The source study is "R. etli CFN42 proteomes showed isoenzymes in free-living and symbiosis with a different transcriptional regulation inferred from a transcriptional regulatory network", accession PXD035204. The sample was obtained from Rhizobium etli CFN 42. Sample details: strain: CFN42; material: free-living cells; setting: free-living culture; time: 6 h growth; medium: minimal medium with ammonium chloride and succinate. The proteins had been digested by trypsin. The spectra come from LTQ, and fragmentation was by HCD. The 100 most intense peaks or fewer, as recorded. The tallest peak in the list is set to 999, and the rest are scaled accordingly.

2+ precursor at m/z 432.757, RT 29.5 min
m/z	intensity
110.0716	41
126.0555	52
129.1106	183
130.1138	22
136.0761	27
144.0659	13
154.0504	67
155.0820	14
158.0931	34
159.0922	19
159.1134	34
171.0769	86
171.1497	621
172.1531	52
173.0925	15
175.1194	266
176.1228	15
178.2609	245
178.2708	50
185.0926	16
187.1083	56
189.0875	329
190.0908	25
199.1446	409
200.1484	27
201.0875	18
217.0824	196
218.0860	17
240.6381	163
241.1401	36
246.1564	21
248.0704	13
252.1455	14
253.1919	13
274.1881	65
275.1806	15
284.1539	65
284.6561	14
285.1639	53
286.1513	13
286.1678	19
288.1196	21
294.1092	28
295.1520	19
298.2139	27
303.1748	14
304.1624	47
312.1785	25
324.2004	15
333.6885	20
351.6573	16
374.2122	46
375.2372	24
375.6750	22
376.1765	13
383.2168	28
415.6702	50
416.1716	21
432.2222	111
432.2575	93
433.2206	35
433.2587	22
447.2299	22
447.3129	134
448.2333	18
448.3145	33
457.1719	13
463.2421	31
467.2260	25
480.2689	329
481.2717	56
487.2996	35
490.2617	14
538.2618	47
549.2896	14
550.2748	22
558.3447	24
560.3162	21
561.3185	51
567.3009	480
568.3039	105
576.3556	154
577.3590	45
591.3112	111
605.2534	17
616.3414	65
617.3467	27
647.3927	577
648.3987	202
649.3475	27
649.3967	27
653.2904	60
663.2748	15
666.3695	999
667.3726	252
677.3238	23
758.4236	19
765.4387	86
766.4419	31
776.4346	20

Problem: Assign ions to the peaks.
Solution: y1 at 175.1194; y2 at 312.1785; y3 at 383.2168; y4 at 480.2689; y4²⁺ at 240.6381; y5 at 567.3009; y5²⁺ at 284.1539; y6 at 666.3695; y6²⁺ at 333.6885; y7 at 765.4387; b2 at 199.1446; b3 at 298.2139; y1-NH3 at 158.0931; y2-NH3 at 295.1520; y4-NH3 at 463.2421; y5-H2O at 549.2896; y5-NH3 at 550.2748; y6-NH3 at 649.3475; a2 at 171.1497; internal VS-CO at 159.1134; internal SP at 185.0926; internal VS at 187.1083; H immonium at 110.0716; a2 M+1 at 172.1531; y1 M+1 at 176.1228; b2 M+1 at 200.1484; y4²⁺ M+1 at 241.1401; y5²⁺ M+1 at 284.6561; y4 M+1 at 481.2717; y5 M+1 at 568.3039; y6 M+1 at 667.3726; y7 M+1 at 766.4419

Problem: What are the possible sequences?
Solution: VVVSPAHR
Assignment confidence: very strong, 99%